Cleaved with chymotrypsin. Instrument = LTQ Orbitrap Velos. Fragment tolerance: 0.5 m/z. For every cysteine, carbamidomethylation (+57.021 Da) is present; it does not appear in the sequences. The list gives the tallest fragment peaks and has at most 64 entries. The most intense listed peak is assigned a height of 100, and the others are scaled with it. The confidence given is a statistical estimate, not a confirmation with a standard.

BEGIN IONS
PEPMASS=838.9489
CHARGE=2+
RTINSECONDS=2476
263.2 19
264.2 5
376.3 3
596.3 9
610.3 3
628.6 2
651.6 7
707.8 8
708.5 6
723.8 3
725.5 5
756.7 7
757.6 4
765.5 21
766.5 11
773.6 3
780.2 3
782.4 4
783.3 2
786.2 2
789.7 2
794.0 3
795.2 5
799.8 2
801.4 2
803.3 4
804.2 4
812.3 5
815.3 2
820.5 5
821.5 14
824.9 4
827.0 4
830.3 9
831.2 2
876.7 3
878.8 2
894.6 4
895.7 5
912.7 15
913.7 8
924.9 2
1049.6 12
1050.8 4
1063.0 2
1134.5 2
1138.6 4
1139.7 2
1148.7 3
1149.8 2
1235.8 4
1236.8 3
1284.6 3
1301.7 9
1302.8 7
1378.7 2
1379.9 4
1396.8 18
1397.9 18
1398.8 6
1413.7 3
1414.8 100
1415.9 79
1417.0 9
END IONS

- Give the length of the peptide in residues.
  Its length is 16 residues.

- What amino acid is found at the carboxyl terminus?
  Phenylalanine (F)

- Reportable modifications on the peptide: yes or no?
  No modifications to list.

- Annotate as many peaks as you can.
  263.2 → y2
376.3 → y3
765.5 → y6
1049.6 → y9
1148.7 → y10
1235.8 → y11
628.6 → b7
912.7 → b10
1138.6 → b12
1301.7 → b13
1414.8 → b14
610.3 → b7-H2O
782.4 → b9-NH3
894.6 → b10-H2O
1284.6 → b13-NH3
1396.8 → b14-H2O
830.3 → precursor-H2O++
766.5 → y6 iso1
783.3 → b9-NH3 iso1
913.7 → b10 iso1
1050.8 → y9 iso1
1139.7 → b12 iso1
1149.8 → y10 iso1
1236.8 → y11 iso1
1302.8 → b13 iso1
1397.9 → b14-H2O iso1
1415.9 → b14 iso1

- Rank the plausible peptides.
  ALGSISVGNLPEYLPF
Confidence: 0.99
Close rivals: none found

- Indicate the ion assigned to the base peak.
  m/z 1414.8 is due to b14, that is, the first 14 residues (ALGSISVGNLPEYL), charge 1+.

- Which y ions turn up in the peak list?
  y2, y3, y6, y9, y10 and y11.

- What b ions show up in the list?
  b7, b10, b12, b13 and b14.